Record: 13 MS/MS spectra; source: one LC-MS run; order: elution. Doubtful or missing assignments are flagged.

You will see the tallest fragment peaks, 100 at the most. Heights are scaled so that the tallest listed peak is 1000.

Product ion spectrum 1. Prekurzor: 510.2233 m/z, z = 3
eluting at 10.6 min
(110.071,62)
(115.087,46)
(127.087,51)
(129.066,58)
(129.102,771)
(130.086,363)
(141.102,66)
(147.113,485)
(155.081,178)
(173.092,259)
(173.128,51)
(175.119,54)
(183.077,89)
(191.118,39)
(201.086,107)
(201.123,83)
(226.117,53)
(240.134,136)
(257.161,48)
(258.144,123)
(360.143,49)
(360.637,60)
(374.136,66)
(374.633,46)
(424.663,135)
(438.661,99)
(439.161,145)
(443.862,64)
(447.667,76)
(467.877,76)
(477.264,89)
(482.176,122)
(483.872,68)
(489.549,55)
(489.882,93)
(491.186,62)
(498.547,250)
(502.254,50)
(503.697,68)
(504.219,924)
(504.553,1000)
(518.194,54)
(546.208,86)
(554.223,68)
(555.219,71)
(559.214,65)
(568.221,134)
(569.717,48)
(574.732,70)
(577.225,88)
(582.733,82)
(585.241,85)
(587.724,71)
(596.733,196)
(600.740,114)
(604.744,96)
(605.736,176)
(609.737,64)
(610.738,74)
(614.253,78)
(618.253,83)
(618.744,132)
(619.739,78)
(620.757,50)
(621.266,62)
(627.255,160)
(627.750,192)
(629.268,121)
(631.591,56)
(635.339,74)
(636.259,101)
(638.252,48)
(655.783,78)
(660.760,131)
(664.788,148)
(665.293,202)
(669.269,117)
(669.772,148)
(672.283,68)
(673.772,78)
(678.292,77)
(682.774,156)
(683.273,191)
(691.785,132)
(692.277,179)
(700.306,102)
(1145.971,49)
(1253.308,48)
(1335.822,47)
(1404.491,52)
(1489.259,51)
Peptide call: EAAAQQQESATTQK + a calcium ion in place of two protons (+37.947 Da) (site open)
Probability correct: 40%
Marked peaks: 129.102 [y1-H2O], 130.086 [y1-NH3], 147.113 [y1], 173.092 [a2], 183.077 [b2-H2O], 201.086 [b2], 257.161 [y2-H2O], 258.144 [y2-NH3], 477.264 [y4], 504.219 [precursor-H2O 3+], 504.553 [precursor-H2O 3+ 13C], 585.241 [y10-NH3 2+], 620.757 [y11-NH3 2+], 629.268 [y11 2+], 635.339 [y6], 655.783 [y12-H2O 2+], 664.788 [y12 2+], 665.293 [y12 2+ 13C], 700.306 [y13 2+]

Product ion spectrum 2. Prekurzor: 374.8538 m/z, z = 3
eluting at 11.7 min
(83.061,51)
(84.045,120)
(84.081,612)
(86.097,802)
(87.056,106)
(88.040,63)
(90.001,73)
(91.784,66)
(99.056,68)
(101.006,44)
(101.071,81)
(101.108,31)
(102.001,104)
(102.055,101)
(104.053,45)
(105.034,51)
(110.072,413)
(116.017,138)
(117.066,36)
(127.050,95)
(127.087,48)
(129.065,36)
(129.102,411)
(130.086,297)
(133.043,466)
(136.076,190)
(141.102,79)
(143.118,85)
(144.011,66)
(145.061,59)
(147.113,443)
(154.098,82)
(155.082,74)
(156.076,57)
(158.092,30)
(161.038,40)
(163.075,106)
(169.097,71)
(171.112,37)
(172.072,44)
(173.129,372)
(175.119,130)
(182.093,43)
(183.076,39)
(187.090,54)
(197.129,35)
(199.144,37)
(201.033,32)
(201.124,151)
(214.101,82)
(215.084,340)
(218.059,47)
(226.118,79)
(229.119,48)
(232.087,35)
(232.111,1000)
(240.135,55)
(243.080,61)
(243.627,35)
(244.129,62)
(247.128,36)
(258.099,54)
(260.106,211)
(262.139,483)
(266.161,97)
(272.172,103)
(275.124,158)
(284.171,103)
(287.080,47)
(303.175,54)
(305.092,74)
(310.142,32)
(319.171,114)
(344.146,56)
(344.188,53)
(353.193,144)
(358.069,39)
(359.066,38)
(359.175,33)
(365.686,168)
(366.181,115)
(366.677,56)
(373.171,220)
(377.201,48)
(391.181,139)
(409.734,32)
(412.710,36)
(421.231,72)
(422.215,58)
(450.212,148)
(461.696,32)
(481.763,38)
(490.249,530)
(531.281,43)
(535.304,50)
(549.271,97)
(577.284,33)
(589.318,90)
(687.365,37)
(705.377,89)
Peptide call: C(cam)GSLGNIHHK
Probability correct: 95%
Mass error: -0.4 ppm; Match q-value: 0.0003; Protein's organism: Mus musculus; Residues the ladder does not order: G5-I7
Marked peaks: 84.081 [K-NH3 immonium], 86.097 [L/I immonium], 87.056 [N immonium], 101.108 [K immonium], 110.072 [H immonium], 129.102 [y1-H2O], 130.086 [y1-NH3], 133.043 [a1], 147.113 [y1], 218.059 [b2], 266.161 [y2-H2O], 284.171 [y2], 287.080 [b3-H2O], 305.092 [b3], 353.193 [y6 2+], 409.734 [y7 2+], 421.231 [y3], 422.215 [int GNIH], 481.763 [y9 2+], 705.377 [y6]

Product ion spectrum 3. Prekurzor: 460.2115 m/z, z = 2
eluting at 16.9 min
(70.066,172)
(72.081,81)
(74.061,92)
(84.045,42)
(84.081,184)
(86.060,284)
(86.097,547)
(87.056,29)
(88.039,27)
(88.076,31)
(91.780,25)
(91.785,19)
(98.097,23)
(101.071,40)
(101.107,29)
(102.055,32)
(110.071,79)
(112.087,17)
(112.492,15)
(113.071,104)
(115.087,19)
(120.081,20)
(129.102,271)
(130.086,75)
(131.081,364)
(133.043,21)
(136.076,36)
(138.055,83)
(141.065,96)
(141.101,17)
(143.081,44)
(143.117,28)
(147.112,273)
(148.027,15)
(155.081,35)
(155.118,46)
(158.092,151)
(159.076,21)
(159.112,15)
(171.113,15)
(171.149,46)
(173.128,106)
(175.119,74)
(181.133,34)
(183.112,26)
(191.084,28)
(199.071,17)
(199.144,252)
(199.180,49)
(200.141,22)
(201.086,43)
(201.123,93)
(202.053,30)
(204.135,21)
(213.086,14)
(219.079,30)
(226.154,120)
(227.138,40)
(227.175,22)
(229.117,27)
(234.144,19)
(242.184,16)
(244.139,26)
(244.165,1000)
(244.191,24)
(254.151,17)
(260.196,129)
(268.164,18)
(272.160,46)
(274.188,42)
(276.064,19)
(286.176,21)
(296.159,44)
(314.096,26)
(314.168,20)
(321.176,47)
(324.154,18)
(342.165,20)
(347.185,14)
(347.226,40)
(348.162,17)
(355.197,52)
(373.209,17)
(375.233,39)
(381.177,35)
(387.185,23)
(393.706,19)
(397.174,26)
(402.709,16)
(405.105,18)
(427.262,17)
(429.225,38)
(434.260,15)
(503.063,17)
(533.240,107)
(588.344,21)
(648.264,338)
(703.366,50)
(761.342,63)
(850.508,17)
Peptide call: (cam)-TLDC(cam)EPK
Probability correct: 90%
Mass error: -3.5 ppm; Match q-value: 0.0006; Residues the ladder does not order: none
Marked peaks: 70.066 [P immonium], 74.061 [T immonium], 84.045 [E-H2O immonium], 84.081 [K-NH3 immonium], 86.097 [L/I immonium], 88.039 [D immonium], 101.107 [K immonium], 102.055 [E immonium], 129.102 [y1-H2O], 130.086 [y1-NH3], 131.081 [a1], 133.043 [C(cam) immonium], 147.112 [y1], 159.076 [b1], 201.123 [int LD-CO], 226.154 [y2-H2O], 227.138 [y2-NH3], 229.117 [int LD], 244.165 [y2], 254.151 [b2-H2O], 272.160 [b2], 276.064 [int DC(cam)], 355.197 [y3-H2O], 373.209 [y3], 381.177 [y6 2+], 387.185 [b3], 405.105 [int DC(cam)E], 533.240 [y4], 648.264 [y5], 761.342 [y6]

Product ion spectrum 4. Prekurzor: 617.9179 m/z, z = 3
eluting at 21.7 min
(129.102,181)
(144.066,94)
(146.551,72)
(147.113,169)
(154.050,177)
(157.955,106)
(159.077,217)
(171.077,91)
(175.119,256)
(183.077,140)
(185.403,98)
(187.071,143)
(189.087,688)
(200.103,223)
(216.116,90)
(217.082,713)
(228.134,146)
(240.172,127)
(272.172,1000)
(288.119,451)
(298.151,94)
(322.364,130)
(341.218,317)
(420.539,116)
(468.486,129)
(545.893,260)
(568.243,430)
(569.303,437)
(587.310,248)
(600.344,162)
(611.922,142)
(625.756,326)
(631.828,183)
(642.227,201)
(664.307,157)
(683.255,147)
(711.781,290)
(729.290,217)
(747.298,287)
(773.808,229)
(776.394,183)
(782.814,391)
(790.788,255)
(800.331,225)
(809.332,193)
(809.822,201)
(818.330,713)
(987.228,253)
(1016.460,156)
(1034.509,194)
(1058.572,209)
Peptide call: SEAAAGDDGSQQQPAEPR + a calcium ion in place of two protons (+37.947 Da) (site open)
Probability correct: 40%
Marked peaks: 175.119 [y1], 189.087 [a2], 200.103 [int AAG], 217.082 [b2], 272.172 [y2], 288.119 [b3], 545.893 [y16 3+], 569.303 [y5], 625.756 [y11 2+], 711.781 [y13 2+], 747.298 [y14 2+], 773.808 [y15-H2O 2+], 782.814 [y15 2+], 809.332 [y16-H2O 2+], 809.822 [y16-NH3 2+], 818.330 [y16 2+]

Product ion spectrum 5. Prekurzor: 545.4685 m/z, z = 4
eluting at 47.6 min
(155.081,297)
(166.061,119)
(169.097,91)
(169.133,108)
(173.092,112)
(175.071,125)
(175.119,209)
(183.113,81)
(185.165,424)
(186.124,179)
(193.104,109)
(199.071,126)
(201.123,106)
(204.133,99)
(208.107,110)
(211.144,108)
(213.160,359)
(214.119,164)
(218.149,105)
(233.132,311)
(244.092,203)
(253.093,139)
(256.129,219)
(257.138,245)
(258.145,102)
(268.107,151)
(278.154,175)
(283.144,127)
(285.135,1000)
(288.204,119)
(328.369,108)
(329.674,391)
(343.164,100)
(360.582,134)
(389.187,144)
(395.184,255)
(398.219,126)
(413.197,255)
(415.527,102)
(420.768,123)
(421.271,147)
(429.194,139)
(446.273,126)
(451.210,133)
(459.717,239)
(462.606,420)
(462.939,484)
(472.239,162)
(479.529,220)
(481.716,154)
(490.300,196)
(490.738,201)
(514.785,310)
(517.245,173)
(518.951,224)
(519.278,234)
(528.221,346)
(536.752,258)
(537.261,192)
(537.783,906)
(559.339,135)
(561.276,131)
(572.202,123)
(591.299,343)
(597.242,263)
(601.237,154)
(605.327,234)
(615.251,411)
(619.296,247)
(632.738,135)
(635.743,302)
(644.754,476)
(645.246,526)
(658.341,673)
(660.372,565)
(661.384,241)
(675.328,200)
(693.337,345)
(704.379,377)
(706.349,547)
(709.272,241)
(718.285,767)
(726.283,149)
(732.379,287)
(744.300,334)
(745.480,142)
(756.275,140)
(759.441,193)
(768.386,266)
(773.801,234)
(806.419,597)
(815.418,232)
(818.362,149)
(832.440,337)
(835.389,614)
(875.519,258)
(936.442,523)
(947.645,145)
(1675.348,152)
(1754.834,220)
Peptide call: HFQDSEFSSSQGEDENVAK plus a calcium ion in place of two protons (+37.947 Da), site not determined
Probability correct: 90%
Protein's organism: Mus musculus
Marked peaks: 201.123 [y2-NH3], 218.149 [y2], 257.138 [a2], 285.135 [b2], 343.164 [int ENV], 395.184 [b3-H2O], 413.197 [b3], 528.221 [b4], 597.242 [b5-H2O], 601.237 [y11 2+], 615.251 [b5], 635.743 [y12-H2O 2+], 644.754 [y12 2+], 675.328 [y6], 709.272 [y13-H2O 2+], 718.285 [y13 2+], 726.283 [b6-H2O], 744.300 [b6], 773.801 [y14-H2O 2+]

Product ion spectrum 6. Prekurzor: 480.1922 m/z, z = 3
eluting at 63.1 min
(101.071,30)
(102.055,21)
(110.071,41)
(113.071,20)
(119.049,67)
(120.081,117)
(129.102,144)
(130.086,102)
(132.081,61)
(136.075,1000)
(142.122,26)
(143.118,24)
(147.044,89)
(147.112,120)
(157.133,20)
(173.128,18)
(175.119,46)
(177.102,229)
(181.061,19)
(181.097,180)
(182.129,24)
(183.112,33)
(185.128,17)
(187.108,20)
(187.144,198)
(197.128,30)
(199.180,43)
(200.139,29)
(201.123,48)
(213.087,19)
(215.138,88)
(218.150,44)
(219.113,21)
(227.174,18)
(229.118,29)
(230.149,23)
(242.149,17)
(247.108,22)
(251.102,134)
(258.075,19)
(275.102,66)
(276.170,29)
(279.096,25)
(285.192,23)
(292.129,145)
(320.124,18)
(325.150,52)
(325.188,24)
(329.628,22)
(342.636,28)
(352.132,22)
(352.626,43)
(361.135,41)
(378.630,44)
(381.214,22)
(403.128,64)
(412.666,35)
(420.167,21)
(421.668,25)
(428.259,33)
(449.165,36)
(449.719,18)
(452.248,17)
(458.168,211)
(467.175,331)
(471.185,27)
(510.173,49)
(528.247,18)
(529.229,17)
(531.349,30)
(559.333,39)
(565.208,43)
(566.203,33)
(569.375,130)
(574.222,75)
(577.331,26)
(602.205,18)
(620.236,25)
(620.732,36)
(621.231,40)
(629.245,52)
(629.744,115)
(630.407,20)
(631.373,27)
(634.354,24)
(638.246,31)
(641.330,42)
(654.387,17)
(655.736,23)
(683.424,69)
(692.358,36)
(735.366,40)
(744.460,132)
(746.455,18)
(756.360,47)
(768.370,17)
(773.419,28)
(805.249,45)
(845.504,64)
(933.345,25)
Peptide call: YQVDPDAC(cam)FSAK plus a calcium ion in place of two protons (+37.947 Da), site not determined
Probability correct: 90%
Protein's organism: Mus musculus
Marked peaks: 101.071 [Q immonium], 120.081 [F immonium], 129.102 [y1-H2O], 130.086 [y1-NH3], 136.075 [Y immonium], 147.112 [y1], 200.139 [y2-H2O], 201.123 [y2-NH3], 213.087 [int DP], 218.150 [y2], 275.102 [b2-NH3], 292.129 [b2], 452.248 [y4], 458.168 [y8-H2O 2+], 467.175 [y8 2+], 574.222 [y10 2+], 629.245 [y11-H2O 2+], 629.744 [y11-NH3 2+], 638.246 [y11 2+], 933.345 [y8]

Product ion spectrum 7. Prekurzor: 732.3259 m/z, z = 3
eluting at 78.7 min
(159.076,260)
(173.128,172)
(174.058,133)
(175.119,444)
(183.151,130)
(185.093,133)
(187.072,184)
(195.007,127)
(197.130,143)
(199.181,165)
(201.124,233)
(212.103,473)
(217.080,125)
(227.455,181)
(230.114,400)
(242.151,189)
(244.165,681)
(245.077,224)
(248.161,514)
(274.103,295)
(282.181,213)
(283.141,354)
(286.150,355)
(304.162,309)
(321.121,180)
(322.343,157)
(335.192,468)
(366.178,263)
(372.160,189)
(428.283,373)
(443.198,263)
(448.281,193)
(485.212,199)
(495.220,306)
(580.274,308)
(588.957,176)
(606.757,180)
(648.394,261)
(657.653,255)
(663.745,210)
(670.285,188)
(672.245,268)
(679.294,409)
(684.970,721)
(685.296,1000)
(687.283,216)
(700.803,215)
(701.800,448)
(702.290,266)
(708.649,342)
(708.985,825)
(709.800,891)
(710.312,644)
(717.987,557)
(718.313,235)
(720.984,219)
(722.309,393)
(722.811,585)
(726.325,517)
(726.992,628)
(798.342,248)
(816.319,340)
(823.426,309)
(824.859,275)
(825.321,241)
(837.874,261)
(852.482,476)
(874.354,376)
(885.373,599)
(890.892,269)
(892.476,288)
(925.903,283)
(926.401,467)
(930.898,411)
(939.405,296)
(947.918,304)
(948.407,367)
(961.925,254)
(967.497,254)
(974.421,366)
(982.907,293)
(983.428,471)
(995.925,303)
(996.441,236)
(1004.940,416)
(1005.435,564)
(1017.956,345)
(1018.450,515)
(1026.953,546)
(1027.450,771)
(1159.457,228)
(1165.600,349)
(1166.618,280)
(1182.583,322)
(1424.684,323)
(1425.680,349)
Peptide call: AASADSTTEGTPTDGFTVLSTK and a calcium ion in place of two protons (+37.947 Da), position not fixed by the fragments
Probability correct: 40%
Marked peaks: 212.103 [b3-H2O], 230.114 [b3], 248.161 [y2], 274.103 [int TDG], 283.141 [b4-H2O], 335.192 [y3], 448.281 [y4], 648.394 [y6], 684.970 [y20 3+], 708.649 [y21 3+], 708.985 [y21 3+ 13C], 726.325 [precursor-H2O 3+], 852.482 [y8], 939.405 [y18-NH3 2+], 947.918 [y18 2+], 967.497 [y9], 974.421 [y19-H2O 2+], 983.428 [y19 2+], 1017.956 [y20-H2O 2+], 1018.450 [y20-NH3 2+], 1026.953 [y20 2+], 1027.450 [y20 2+ 13C], 1165.600 [y11]

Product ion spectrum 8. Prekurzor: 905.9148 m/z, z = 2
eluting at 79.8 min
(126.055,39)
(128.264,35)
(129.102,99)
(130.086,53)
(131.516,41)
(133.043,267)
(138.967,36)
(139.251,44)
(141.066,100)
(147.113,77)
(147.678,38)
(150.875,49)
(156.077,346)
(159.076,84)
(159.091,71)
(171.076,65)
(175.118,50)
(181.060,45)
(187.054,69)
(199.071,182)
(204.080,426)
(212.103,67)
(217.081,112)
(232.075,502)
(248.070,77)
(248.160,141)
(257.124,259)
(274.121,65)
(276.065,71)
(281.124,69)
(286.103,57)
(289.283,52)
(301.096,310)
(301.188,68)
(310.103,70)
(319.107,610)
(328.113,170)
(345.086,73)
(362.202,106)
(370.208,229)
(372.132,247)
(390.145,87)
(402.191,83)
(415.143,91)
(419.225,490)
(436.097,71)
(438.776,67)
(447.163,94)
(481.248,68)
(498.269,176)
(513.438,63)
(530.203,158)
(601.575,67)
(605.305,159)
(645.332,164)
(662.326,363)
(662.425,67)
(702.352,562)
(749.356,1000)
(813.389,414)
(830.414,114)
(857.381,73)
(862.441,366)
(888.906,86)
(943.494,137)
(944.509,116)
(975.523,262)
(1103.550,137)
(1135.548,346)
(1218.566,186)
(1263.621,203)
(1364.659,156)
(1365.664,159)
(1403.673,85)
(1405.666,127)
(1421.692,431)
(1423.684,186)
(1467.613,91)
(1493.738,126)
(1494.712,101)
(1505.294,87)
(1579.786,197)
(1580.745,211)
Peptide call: C(cam)ASAGTQC(cam)LISGWGNTK
Probability correct: 99%
Mass error: +0.7 ppm; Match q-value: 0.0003; Protein's organism: Bos taurus; Residues the ladder does not order: C1-A2
Marked peaks: 129.102 [y1-H2O], 130.086 [y1-NH3], 133.043 [a1], 141.066 [int AS-H2O], 147.113 [y1], 159.076 [int AS], 159.091 [W immonium], 204.080 [a2], 232.075 [b2], 248.160 [y2], 274.121 [int C(cam)L], 301.096 [b3-H2O], 319.107 [b3], 362.202 [y3], 372.132 [b4-H2O], 390.145 [b4], 419.225 [y4], 447.163 [b5], 530.203 [b6-H2O], 605.305 [y5], 662.326 [y6], 749.356 [y7], 862.441 [y8], 975.523 [y9], 1135.548 [y10], 1263.621 [y11], 1364.659 [y12], 1365.664 [y12 13C], 1403.673 [y13-H2O], 1421.692 [y13]

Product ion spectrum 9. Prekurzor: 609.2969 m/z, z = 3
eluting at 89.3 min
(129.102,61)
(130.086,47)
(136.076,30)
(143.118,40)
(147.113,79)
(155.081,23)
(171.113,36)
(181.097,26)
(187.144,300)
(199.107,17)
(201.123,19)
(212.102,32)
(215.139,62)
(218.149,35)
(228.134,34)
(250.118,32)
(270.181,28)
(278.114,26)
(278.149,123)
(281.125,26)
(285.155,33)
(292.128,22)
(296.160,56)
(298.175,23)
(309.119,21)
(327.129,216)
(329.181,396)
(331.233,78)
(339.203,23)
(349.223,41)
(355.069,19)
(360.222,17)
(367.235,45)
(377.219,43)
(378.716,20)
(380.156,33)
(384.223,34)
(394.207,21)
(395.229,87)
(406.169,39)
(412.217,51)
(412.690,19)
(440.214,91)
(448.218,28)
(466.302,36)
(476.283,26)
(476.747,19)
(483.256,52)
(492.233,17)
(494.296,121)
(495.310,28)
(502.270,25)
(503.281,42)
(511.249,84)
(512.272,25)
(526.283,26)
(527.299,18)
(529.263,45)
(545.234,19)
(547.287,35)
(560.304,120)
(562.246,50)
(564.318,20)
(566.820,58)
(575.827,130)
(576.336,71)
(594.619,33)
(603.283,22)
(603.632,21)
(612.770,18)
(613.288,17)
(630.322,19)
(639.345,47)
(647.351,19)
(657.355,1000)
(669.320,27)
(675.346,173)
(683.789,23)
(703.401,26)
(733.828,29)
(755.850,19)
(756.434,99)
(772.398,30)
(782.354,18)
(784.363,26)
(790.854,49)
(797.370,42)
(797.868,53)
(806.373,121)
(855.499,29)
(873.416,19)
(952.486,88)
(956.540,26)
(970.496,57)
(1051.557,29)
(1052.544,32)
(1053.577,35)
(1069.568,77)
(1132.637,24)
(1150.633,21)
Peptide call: TITLEVEPSDTIENVK, carrying a calcium ion in place of two protons (+37.947 Da) at an undetermined site
Probability correct: 40%
Marked peaks: 129.102 [y1-H2O], 130.086 [y1-NH3], 147.113 [y1], 187.144 [a2], 215.139 [b2], 298.175 [b3-H2O], 360.222 [y3], 703.401 [y6], 755.850 [y13 2+], 797.370 [y14-H2O 2+], 797.868 [y14-NH3 2+], 806.373 [y14 2+]

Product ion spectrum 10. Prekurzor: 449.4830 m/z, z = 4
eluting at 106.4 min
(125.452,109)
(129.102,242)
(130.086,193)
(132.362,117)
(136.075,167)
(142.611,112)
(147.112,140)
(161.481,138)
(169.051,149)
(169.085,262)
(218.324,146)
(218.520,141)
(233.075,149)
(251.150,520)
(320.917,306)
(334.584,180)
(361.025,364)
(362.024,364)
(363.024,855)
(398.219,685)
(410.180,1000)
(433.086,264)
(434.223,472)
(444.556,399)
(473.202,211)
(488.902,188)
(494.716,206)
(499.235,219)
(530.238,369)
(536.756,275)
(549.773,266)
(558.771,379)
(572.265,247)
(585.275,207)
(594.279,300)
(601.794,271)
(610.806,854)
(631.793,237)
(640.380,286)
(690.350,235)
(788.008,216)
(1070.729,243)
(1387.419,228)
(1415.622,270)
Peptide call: IHFPLATYAPVISAEK and a potassium ion in place of a proton (+37.956 Da), position not fixed by the fragments
Probability correct: 40%
Marked peaks: 129.102 [y1-H2O], 130.086 [y1-NH3], 136.075 [Y immonium], 147.112 [y1], 251.150 [b2], 398.219 [b3], 499.235 [y9-H2O 2+], 549.773 [y10-H2O 2+], 558.771 [y10 2+], 585.275 [y5], 594.279 [y11 2+], 690.350 [y13-H2O 2+]

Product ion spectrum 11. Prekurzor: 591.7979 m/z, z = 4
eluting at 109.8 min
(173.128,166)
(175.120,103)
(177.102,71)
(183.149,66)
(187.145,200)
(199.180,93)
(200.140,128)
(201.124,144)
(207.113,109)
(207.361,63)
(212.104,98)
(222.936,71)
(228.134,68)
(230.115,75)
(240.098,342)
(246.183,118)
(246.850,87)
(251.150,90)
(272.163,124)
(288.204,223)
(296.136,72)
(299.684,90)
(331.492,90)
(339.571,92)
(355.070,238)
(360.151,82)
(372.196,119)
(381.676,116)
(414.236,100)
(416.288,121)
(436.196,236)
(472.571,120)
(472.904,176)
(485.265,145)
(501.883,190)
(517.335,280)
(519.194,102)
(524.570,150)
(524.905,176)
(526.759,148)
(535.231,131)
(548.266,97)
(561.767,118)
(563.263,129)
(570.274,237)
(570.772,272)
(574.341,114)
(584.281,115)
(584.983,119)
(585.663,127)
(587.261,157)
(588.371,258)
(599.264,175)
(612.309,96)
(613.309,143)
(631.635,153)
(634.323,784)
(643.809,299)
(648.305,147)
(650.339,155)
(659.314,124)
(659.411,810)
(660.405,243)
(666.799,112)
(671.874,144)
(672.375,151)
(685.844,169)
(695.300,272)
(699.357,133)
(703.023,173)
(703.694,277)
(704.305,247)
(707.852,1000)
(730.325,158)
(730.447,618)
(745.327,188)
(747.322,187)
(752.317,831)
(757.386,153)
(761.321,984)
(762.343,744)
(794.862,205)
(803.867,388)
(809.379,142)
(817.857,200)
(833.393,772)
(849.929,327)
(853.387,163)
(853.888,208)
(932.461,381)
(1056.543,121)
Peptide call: unassigned

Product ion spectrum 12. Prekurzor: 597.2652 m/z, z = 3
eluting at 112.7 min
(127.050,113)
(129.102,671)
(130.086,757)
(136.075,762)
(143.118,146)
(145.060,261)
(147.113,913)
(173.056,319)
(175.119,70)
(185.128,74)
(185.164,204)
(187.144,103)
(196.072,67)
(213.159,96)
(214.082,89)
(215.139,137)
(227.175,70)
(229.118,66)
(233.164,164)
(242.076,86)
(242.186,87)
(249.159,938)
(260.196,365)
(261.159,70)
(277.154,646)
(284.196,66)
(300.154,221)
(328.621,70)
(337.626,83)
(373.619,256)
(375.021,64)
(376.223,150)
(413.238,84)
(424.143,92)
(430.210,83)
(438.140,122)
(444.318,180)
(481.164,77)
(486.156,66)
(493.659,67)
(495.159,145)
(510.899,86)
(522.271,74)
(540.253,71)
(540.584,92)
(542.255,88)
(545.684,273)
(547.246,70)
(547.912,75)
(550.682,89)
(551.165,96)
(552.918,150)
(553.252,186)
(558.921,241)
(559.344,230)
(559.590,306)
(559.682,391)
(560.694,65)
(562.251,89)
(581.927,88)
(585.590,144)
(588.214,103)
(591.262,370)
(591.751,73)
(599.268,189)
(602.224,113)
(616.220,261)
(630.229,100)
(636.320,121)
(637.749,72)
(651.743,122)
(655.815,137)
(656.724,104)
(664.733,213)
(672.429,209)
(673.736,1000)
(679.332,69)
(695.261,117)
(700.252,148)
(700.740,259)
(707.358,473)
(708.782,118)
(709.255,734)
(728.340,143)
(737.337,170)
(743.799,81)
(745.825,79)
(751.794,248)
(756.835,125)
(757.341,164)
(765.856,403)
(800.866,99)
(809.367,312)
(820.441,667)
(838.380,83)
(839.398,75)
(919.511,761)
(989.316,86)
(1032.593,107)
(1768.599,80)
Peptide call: DGSGYIDENELDALLK plus a calcium ion in place of two protons (+37.947 Da), site not determined
Probability correct: 90%
Protein's organism: Mus musculus
Marked peaks: 129.102 [y1-H2O], 130.086 [y1-NH3], 136.075 [Y immonium], 145.060 [a2], 147.113 [y1], 173.056 [b2], 187.144 [y3 2+], 242.076 [b3-H2O], 242.186 [y2-H2O], 260.196 [y2], 300.154 [int LDA], 413.238 [int LDAL], 444.318 [y4], 558.921 [y15 3+], 559.344 [y5], 591.262 [precursor-H2O 3+], 599.268 [y10 2+], 655.815 [y11 2+], 672.429 [y6], 728.340 [y12-H2O 2+], 737.337 [y12 2+], 757.341 [y13-NH3 2+], 765.856 [y13 2+], 809.367 [y14 2+], 989.316 [b9]

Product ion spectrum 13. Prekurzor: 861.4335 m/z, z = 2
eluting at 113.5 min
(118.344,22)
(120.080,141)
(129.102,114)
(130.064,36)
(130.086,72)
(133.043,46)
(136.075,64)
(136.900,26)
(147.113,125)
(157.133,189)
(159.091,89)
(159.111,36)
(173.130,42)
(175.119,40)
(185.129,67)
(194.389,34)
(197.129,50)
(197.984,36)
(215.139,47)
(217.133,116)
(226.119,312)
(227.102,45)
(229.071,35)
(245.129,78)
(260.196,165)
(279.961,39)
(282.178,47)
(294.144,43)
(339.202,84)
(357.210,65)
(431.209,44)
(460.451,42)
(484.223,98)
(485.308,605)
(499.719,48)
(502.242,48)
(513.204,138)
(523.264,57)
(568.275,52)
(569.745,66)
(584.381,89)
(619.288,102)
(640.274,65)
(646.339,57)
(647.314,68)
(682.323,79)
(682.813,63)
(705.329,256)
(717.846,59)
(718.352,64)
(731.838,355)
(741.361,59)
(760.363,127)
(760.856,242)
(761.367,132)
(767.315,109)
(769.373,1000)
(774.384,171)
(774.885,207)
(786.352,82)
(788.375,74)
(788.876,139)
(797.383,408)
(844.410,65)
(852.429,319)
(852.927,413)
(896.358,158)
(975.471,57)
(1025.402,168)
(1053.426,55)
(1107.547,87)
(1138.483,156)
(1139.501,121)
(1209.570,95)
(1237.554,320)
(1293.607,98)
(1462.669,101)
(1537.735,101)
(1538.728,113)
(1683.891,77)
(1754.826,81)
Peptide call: ALPFWNEEIVPQIK, carrying a calcium ion in place of two protons (+37.947 Da) at an undetermined site
Probability correct: 90%
Protein's organism: Mus musculus
Marked peaks: 120.080 [F immonium], 129.102 [y1-H2O], 130.086 [y1-NH3], 147.113 [y1], 157.133 [a2], 159.091 [W immonium], 185.129 [b2], 197.129 [int VP], 217.133 [int PF-CO], 226.119 [int PQ], 245.129 [int PF], 260.196 [y2], 282.178 [b3], 339.202 [int PQI], 431.209 [int PFW], 485.308 [y4], 584.381 [y5], 647.314 [y10 2+], 760.363 [y12-H2O 2+], 760.856 [y12-NH3 2+], 769.373 [y12 2+], 852.429 [precursor-H2O 2+], 852.927 [precursor-NH3 2+], 896.358 [b7], 975.471 [y8-H2O], 1025.402 [b8], 1107.547 [y9], 1138.483 [b9], 1237.554 [b10], 1293.607 [y10], 1462.669 [b12], 1537.735 [y12], 1538.728 [y12 13C]

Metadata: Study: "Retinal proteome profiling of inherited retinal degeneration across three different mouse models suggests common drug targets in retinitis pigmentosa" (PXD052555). Material from Mus musculus was analysed. Sample conditions: material: retina; genotype: wild type; health: healthy; time: postnatal day 38; setting: dark rearing to postnatal day 28, then cyclic light rearing for 9 days; sex: female. Digestion of the proteins employed trypsin. Fragment spectra were generated by HCD and measured on Q Exactive.